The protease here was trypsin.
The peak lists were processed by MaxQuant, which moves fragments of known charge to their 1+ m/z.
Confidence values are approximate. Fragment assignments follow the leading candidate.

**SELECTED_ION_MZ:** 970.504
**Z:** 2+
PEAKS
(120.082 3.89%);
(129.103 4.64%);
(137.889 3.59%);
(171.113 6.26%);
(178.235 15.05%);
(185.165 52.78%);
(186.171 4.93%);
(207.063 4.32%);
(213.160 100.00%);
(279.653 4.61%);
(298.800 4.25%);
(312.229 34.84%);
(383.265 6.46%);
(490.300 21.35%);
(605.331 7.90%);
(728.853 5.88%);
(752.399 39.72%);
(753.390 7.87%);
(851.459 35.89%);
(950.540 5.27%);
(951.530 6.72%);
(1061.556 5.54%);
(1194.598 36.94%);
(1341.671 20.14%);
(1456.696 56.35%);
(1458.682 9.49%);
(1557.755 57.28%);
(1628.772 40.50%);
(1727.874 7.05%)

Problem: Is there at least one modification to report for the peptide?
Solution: Yes, the following: deamidation on N6.

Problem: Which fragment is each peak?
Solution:
m/z 120.082: Imm-F
m/z 129.103: y1-H2O
m/z 171.113: internal VA
m/z 185.165: a2
m/z 186.171: a2 isotope
m/z 213.160: b2
m/z 312.229: b3
m/z 383.265: b4
m/z 490.300: y4
m/z 605.331: y5
m/z 728.853: y12++
m/z 752.399: y6
m/z 851.459: y7
m/z 950.540: y8
m/z 1061.556: y9-H2O
m/z 1194.598: y10
m/z 1341.671: y11
m/z 1456.696: y12
m/z 1557.755: y13
m/z 1628.772: y14
m/z 1727.874: y15

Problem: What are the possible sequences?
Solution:
  VLVATN[+0.9840]FDEVVFDTNKK (prob. 99%)

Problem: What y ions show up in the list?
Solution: y4, y5, y6, y7, y8, y10, y11, y12, y13, y14 and y15.

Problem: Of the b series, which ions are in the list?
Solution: b2, b3 and b4.